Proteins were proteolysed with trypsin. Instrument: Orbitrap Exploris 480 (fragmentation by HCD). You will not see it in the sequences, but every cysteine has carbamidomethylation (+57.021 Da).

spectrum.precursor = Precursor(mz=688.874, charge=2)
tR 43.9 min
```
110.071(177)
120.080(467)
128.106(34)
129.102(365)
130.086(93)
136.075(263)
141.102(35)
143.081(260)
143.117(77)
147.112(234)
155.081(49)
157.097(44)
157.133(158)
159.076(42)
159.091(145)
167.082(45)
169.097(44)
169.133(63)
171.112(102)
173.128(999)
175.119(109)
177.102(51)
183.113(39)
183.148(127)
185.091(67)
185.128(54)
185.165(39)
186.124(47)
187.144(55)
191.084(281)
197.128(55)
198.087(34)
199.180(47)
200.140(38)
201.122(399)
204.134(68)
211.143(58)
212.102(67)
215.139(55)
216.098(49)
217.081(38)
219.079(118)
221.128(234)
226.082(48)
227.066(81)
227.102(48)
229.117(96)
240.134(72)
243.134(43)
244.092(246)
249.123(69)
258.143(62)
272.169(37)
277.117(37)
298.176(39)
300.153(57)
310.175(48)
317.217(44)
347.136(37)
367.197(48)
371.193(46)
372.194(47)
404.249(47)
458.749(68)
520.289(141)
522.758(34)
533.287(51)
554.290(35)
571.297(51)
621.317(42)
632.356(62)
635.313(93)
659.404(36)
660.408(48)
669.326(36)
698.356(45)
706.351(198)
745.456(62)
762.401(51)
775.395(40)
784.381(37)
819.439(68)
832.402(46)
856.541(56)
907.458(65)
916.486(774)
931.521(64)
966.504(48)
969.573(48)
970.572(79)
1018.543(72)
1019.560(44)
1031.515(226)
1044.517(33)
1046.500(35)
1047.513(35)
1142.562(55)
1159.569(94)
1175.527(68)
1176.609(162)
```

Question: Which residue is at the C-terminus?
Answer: Lysine (K).

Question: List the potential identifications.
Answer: SIGTSWLVESGLK
Assignment confidence: 98%

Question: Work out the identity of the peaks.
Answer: 129.102: y1-H2O, 130.086: y1-NH3, 147.112: y1, 159.091: W immonium, 173.128: a2, 183.113: b2-H2O, 201.122: b2, 240.134: b3-H2O, 258.143: b3, 317.217: y3, 404.249: y4, 533.287: y5, 632.356: y6, 931.521: y8, 1018.543: y9, 1176.609: y11
Further peaks fit a co-eluting peptide: SMQDPIADMLTR (2+, m/z 689.33): 175.119: y1, 219.079: b2, 347.136: b3, 520.289: y4, 635.313: y5, 706.351: y6, 819.439: y7, 916.486: y8, 1031.515: y9, 1159.569: y10